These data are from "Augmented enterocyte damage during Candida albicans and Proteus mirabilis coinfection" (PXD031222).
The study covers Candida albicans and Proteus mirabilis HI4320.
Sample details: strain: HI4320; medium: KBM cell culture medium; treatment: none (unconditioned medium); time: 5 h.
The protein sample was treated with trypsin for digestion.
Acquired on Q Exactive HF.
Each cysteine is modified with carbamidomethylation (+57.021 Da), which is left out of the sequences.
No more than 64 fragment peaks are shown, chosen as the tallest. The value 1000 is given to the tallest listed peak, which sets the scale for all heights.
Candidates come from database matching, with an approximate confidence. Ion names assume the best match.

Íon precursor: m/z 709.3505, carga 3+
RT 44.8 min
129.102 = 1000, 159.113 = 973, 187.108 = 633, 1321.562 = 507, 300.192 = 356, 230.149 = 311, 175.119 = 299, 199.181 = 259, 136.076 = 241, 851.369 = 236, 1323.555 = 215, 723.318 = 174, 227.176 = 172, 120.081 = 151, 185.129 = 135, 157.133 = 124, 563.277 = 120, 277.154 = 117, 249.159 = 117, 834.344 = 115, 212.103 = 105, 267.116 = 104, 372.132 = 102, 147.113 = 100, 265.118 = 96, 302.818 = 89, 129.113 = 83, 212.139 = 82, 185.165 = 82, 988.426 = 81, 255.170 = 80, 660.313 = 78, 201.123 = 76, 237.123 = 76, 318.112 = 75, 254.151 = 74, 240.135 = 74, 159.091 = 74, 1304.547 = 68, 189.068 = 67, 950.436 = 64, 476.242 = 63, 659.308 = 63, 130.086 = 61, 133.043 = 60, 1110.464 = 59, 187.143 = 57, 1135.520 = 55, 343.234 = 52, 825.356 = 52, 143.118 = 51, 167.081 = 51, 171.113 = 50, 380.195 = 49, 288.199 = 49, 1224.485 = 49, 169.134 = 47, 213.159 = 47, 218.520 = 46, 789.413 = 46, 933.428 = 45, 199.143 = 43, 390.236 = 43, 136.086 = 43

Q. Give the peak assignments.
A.
* 129.113 = imm. R
* 133.043 = imm. C(cam)
* 136.076 = imm. Y
* 159.113 = a(2)
* 175.119 = y(1)
* 185.165 = int(VI-CO)
* 187.108 = b(2)
* 199.181 = int(IL-CO)
* 212.103 = int(PN)
* 212.139 = int(TK-H2O)
* 213.159 = int(VI)
* 227.176 = int(IL)
* 230.149 = int(TK)
* 237.123 = int(YT-CO)
* 249.159 = int(LY-CO)
* 265.118 = int(YT)
* 277.154 = int(LY)
* 300.192 = b(3)
* 372.132 = int(PNC)
* 390.236 = int(ILY)
* 476.242 = y(4)
* 563.277 = y(5)
* 834.344 = y(7)-NH3
* 851.369 = y(7)
* 950.436 = y(8)
* 1110.464 = y(9)
* 1304.547 = y(11)-NH3
* 1321.562 = y(11)

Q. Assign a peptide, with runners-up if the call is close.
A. SVILYTKPNCVQCSATER (near certain, 99%)